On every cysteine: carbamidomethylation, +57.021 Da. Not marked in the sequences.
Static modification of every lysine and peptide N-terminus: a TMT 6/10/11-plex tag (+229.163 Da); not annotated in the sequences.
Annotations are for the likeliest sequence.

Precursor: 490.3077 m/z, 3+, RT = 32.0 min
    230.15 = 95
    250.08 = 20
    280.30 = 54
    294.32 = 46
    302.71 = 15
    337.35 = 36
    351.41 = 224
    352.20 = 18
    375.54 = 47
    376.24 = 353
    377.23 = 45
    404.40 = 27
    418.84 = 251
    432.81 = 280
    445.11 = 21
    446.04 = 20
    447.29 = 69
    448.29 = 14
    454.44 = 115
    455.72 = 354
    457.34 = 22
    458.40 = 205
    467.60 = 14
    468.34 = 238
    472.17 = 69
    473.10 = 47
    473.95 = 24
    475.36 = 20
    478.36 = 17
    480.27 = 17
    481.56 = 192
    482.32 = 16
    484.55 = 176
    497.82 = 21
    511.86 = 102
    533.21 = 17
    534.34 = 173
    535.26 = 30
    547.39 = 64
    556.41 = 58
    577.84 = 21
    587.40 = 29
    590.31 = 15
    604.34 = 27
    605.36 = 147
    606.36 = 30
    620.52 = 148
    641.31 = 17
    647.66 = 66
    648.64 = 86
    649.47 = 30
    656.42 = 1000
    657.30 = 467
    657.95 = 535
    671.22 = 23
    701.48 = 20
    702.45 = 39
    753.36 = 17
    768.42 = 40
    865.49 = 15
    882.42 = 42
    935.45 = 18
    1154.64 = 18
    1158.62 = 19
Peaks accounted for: y1 +K 376.24, y2 +A 447.29, y3 +S 534.34, y4 +A 605.36, y5 +Y 768.42, y6 +N 882.42, b1 +K 587.40, b2++ +N 351.41, b4++ +YA 468.34, b5++ +S 511.86, b6++ +A 547.39, b3++ or y6-H2O++ 432.81, prec-H2O+++ 484.55, y1 13C 377.23, y2 13C 448.29, y3 13C 535.26, y4 13C 606.36
Match: KNYASAK
Probability: 99%
Theoretical neutral mass: 1467.9018 Da
Precursor error: -0.4 ppm
Matched intensity: 32%
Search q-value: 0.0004
From protein: Nucleolar protein 58 (NOP58, Q9Y2X3)
Order not fixed by the main ion series: none

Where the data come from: Sample species: Homo sapiens. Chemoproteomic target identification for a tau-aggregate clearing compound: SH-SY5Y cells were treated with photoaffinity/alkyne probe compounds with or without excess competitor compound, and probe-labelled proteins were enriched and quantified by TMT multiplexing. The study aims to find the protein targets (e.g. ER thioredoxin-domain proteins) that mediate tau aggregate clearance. Sample conditions: strain: SH-SY5Y; material: cell lysate; extract: streptavidin enrichment of probe-labelled proteins. Proteolytic enzyme: trypsin. Instrument: Orbitrap Fusion Lumos; fragmentation: CID. The fragment scans are low resolution (about ±0.5 m/z).